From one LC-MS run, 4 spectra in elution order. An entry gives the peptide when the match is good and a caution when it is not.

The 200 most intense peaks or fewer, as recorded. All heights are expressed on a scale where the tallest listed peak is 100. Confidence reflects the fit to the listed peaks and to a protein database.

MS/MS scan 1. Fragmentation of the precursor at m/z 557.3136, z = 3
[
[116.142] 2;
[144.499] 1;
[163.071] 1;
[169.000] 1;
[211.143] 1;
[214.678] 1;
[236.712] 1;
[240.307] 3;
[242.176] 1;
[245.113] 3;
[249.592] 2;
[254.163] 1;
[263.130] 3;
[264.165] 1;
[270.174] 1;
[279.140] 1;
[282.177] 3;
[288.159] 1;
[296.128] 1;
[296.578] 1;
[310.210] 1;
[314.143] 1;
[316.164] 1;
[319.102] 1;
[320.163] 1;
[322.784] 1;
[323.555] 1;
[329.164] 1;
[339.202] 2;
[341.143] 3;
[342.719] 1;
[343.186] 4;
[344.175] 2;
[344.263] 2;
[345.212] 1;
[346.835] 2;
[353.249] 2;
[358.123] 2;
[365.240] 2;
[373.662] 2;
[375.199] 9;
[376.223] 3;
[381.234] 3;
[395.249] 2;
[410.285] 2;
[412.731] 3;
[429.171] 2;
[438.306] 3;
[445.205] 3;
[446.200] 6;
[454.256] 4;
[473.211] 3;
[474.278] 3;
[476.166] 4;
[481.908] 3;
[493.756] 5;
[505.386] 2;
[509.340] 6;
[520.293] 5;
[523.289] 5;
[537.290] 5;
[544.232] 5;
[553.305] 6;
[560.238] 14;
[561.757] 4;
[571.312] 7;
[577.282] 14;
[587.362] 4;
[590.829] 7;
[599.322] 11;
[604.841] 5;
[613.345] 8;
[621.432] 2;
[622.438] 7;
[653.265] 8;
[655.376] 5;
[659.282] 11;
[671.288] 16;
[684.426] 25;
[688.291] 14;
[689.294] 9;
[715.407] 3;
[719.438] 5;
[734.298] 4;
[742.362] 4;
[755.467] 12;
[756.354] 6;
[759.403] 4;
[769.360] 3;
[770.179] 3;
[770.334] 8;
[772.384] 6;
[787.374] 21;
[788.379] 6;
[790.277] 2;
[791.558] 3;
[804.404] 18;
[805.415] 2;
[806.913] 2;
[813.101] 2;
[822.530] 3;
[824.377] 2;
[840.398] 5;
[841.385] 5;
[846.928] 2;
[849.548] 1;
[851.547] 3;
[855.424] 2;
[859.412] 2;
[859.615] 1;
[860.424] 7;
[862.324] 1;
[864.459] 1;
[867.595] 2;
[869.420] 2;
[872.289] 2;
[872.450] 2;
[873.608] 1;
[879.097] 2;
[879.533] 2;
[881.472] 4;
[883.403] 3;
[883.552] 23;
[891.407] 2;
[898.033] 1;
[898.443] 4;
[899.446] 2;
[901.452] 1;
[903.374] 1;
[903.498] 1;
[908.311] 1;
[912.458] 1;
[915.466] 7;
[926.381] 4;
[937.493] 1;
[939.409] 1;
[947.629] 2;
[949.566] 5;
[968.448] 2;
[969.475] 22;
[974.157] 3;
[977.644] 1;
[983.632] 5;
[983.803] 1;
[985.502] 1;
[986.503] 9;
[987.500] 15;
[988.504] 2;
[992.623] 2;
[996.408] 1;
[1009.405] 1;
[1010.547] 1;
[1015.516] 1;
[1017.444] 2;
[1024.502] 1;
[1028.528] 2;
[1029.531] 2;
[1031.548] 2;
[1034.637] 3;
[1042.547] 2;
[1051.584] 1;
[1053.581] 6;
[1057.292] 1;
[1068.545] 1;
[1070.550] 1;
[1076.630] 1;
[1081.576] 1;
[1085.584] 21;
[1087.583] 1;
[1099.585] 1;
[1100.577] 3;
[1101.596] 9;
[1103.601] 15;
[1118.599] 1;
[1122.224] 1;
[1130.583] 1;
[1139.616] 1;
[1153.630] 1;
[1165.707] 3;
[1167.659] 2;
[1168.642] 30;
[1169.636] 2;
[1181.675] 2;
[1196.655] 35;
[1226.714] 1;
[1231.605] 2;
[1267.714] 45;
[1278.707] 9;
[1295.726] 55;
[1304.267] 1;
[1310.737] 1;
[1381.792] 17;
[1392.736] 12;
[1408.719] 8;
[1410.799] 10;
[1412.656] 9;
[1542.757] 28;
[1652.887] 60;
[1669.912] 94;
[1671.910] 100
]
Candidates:
* KDMANQVKAPLVLKD (90%)
Formula: C73H128N20O22S
Cleavages seen: 7 of 14
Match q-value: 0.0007
Residues the ladder does not order: K1-A4, Q6-V7, P10-L11, L13-D15
What each peak is:
- y6, 684.426
- y6++, 342.719
- y7, 755.467
- y8, 883.552
- b4, 446.200
- b5, 560.238
- b7, 787.374
- b8, 915.466
- b9, 986.503
- b9++, 493.756
- b11, 1196.655
- b12, 1295.726
- y2-NH3, 245.113
- b4-NH3, 429.171
- b6-NH3, 671.288
- b7-H2O, 769.360
- b7-NH3, 770.334
- b8-NH3, 898.443
- b9-NH3, 969.475
- b12-NH3, 1278.707
- a11, 1168.642
- a12, 1267.714
- PLV internal, 310.210
- ANQ internal, 314.143
- b7 13C, 788.379
- b8-NH3 13C, 899.446
- a11 13C, 1169.636

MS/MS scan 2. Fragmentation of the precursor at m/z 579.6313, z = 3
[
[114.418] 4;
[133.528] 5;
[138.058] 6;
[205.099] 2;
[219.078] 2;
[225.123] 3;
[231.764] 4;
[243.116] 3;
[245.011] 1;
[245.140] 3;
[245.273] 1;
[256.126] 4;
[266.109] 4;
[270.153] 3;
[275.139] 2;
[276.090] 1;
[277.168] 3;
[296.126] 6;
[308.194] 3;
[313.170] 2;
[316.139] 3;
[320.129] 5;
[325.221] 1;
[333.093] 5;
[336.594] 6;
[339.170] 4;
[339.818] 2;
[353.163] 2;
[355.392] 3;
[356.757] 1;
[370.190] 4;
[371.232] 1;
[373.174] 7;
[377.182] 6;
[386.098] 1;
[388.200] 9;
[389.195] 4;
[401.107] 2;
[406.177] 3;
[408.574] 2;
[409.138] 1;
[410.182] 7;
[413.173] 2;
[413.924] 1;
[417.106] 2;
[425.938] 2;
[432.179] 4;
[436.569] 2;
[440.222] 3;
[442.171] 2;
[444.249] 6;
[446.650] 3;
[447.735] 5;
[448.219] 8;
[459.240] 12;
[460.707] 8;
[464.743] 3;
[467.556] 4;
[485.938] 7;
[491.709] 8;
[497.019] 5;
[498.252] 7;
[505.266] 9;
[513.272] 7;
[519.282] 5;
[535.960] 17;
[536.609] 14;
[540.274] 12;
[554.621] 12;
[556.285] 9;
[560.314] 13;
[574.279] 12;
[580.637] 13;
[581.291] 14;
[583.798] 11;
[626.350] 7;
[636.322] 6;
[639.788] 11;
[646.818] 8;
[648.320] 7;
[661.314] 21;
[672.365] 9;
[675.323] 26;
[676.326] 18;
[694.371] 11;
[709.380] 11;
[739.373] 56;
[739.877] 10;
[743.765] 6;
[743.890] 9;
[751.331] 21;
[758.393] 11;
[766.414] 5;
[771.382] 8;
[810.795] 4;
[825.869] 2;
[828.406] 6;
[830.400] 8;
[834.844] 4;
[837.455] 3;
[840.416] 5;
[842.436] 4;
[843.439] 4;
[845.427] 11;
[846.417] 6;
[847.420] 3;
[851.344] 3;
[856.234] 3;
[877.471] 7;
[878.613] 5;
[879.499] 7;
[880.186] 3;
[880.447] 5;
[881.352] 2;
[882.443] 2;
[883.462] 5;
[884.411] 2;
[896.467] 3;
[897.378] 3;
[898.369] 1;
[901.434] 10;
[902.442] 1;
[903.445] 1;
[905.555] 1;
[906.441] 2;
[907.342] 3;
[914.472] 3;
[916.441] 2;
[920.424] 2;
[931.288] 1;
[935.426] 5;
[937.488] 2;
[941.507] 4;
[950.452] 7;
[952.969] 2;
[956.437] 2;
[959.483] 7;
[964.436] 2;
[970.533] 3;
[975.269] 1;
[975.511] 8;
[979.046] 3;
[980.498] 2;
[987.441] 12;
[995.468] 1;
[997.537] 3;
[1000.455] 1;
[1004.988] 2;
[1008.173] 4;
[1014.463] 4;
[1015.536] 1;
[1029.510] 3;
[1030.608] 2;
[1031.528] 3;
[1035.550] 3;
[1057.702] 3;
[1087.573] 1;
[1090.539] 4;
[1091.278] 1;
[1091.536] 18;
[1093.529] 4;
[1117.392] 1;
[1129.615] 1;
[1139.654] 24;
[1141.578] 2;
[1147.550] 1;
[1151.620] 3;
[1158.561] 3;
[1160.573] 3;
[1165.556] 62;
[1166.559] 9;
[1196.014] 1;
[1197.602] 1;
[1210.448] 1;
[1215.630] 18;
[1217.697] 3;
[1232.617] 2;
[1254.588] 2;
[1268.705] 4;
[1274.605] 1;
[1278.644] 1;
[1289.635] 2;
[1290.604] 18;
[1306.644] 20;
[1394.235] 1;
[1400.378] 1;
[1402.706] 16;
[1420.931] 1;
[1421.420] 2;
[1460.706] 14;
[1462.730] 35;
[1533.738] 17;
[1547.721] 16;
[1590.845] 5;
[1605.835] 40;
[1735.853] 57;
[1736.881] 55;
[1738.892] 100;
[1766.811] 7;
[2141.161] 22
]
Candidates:
* MKQALGGATKDMGKMLG (90%)
Formula: C72H129N21O22S3
Cleavages seen: 12 of 16
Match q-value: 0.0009
Residues the ladder does not order: G6-A8, M15-G17
What each peak is:
- y6, 636.322
- y7, 751.331
- y8++, 440.222
- y9, 980.498
- y12, 1165.556
- y13, 1278.644
- y15++, 739.373
- y16, 1605.835
- b3, 388.200
- b4, 459.240
- b12, 1232.617
- b13, 1289.635
- b14++, 709.380
- y11-H2O, 1090.539
- y11-NH3, 1091.536
- y12-H2O, 1147.550
- y12-H2O++, 574.279
- y15-NH3, 1460.706
- b2-NH3, 243.116
- b3-H2O, 370.190
- precursor, 1736.881
- y15++ 13C, 739.877
- y12 13C, 1166.559

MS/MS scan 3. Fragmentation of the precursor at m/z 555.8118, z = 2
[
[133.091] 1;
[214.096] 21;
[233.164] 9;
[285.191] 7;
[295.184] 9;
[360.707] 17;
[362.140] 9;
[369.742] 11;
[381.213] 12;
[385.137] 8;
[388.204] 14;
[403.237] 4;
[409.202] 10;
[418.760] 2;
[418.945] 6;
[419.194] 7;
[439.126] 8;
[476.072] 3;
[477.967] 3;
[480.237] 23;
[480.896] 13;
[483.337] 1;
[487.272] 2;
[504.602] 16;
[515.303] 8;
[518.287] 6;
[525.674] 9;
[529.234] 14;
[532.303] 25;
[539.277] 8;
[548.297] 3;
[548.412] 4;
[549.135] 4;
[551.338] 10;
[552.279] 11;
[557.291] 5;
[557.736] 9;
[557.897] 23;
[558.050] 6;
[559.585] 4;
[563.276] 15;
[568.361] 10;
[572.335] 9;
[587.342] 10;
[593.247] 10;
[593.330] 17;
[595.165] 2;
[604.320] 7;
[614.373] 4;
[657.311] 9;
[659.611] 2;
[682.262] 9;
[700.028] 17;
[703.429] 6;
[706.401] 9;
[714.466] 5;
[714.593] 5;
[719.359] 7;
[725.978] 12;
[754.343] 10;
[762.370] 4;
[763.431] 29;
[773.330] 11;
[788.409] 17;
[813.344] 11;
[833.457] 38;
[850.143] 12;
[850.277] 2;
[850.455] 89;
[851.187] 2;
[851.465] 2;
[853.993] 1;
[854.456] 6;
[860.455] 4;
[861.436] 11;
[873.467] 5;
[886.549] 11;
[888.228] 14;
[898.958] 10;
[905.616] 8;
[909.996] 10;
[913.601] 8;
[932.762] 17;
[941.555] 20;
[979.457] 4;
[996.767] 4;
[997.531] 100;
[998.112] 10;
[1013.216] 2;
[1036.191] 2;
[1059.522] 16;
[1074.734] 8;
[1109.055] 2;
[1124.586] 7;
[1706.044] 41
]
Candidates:
* IFSGILADFK (99%)
Formula: C54H83N11O14
Cleavages seen: 7 of 9
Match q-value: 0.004
Residues the ladder does not order: D8-K10
What each peak is:
- y3, 409.202
- y4, 480.237
- y5, 593.330
- y6, 706.401
- y7, 763.431
- y8, 850.455
- y9, 997.531
- b5, 518.287
- a2, 233.164
- y8 13C, 851.465

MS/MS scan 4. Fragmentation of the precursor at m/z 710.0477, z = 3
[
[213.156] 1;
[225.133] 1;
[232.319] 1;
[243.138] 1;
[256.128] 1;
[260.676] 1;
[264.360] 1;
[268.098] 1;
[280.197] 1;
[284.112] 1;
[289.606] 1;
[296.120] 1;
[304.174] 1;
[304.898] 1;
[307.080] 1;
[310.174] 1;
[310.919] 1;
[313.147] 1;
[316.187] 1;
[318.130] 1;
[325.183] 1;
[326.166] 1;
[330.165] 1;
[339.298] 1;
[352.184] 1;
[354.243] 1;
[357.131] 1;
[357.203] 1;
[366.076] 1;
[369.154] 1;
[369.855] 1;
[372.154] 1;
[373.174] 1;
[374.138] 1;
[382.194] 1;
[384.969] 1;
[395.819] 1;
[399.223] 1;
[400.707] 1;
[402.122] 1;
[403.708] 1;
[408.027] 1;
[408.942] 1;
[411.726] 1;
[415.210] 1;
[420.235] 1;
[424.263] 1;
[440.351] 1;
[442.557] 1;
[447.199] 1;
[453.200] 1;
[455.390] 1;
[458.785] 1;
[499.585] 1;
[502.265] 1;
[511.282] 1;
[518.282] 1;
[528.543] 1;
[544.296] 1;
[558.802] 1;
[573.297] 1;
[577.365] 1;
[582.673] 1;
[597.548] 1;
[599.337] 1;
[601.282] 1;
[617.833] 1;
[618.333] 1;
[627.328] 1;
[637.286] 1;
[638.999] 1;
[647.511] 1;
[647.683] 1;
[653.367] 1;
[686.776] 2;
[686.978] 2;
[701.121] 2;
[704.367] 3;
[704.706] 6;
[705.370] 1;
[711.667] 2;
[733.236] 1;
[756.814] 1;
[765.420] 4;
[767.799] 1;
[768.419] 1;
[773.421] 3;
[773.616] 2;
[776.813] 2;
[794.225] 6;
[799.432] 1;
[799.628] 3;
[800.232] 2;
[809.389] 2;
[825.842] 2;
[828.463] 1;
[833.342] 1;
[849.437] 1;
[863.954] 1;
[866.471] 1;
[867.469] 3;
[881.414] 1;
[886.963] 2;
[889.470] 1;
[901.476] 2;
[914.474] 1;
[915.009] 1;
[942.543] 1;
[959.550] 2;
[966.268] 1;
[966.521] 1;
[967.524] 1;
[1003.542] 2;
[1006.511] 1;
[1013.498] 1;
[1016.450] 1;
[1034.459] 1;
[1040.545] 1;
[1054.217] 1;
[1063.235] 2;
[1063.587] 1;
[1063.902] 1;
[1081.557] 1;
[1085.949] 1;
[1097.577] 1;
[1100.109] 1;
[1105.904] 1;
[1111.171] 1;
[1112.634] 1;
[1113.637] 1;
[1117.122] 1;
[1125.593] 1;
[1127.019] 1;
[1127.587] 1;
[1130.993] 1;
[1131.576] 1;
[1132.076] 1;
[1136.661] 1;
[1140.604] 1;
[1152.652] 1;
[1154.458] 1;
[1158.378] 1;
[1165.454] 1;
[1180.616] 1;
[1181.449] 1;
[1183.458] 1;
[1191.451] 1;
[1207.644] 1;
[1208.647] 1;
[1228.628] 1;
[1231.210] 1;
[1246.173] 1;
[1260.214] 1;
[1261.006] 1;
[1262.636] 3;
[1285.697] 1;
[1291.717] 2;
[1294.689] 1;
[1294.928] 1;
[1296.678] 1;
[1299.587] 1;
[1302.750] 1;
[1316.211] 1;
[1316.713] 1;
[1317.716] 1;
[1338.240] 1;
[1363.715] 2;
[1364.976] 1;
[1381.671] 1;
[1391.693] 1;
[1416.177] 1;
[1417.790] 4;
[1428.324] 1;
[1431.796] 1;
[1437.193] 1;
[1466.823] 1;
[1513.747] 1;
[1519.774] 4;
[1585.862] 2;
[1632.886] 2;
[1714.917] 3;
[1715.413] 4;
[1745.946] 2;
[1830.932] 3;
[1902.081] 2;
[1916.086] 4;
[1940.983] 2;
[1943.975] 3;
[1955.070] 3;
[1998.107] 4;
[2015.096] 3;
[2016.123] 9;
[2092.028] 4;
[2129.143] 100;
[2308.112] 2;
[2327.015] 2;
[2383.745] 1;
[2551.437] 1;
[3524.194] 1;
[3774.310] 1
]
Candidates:
* (ac)-MEQLLRAQLHTTTLRAFG (60%)
What each peak is:
- y7, 765.420
- y8, 866.471
- y9, 1003.542
- y9++, 502.265
- y10++, 558.802
- y17, 1955.070
- b9, 1125.593
- b10, 1262.636
- b11, 1363.715
- y8-NH3, 849.437
- precursor-NH3+++, 704.367
- precursor-NH3+++ 13C, 704.706

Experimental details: The sample was obtained from Mus musculus. Neuropeptides in the extracellular space of mouse primary somatosensory cortex were sampled in vivo with a membrane-free silicon nanodialysis probe and analysed by LC-MS (DDA-PASEF discovery, PRM-PASEF targeted). Somatosensory cortex tissue extracts were analysed by DDA to build a spectral library and to compare peptides with local mRNA expression. A protease was not used on the sample before the peptides were measured. Acquired on timsTOF Pro.